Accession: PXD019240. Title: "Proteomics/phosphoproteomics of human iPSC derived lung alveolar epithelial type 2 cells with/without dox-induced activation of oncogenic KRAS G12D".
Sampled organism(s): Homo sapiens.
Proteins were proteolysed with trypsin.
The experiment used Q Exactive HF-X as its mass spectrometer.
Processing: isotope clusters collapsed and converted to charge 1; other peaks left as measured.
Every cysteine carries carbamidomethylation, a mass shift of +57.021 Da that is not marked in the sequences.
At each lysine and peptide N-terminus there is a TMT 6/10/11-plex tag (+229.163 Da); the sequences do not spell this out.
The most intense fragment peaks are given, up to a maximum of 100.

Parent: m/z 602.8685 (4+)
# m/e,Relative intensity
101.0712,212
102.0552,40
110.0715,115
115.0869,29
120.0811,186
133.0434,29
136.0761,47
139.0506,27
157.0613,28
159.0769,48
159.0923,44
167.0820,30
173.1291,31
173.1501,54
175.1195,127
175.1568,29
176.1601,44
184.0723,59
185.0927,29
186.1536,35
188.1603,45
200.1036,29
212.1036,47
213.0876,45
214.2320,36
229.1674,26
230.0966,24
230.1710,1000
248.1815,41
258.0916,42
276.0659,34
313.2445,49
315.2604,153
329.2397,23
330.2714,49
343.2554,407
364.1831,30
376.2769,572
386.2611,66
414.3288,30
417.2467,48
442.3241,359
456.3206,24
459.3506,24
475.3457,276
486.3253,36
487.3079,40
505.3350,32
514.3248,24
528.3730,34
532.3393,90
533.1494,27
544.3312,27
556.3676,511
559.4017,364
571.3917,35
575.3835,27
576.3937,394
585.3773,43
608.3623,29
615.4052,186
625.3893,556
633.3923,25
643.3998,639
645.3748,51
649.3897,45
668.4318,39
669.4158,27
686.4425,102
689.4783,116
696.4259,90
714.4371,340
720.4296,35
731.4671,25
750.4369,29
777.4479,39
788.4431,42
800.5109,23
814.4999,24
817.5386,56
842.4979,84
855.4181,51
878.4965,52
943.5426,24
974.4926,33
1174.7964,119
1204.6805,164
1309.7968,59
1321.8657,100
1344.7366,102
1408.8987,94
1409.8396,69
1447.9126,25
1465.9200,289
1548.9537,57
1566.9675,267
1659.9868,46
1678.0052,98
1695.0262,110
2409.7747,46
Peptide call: IVNSAQTGSFKQLTVK
Assignment confidence: near certain, 99%
Modifications: only the fixed ones | Chemical formula: C100[13C]12H189N24[15N]3O30 | Theoretical neutral mass: 2407.4407 Da | Intensity explained: 72% | Bond coverage: 15 of 15 | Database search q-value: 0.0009 | Source protein: ATP synthase F(0) complex subunit g, mitochondrial (ATP5MG, O75964) | Location: 56-71 | Precursor neutral mass: 2407.445 Da | Residues whose order the peaks leave open: none
Matched peaks:
| m/z | ion |
|---|---|
| 101.07 | Imm-Q |
| 120.08 | Imm-F |
| 159.08 | int. SA |
| 200.10 | int. AQ |
| 230.17 | cleaved tag |
| 315.26 | a1 |
| 343.26 | b1 |
| 376.28 | y1 |
| 414.33 | a2 |
| 442.32 | b2 |
| 475.35 | y2 |
| 486.33 | int. KQ |
| 505.34 | int. FK |
| 528.37 | a3 |
| 556.37 | b3 |
| 576.39 | y3 |
| 615.41 | a4 |
| 625.39 | b4-H2O |
| 633.39 | int. FKQ |
| 643.40 | b4 |
| 649.39 | int. GSFK |
| 686.44 | a5 |
| 689.48 | y4 |
| 696.43 | b5-H2O |
| 714.44 | b5 |
| 720.43 | int. SFKQ |
| 800.51 | y5-NH3 |
| 814.50 | a6 |
| 817.54 | y5 |
| 842.50 | b6 |
| 943.54 | b7 |
| 1174.80 | y6 |
| 1321.87 | y7 |
| 1408.90 | y8 |
| 1447.91 | y9-H2O |
| 1465.92 | y9 |
| 1548.95 | y10-H2O |
| 1566.97 | y10 |
| 1678.01 | y11-NH3 |
| 1695.03 | y11 |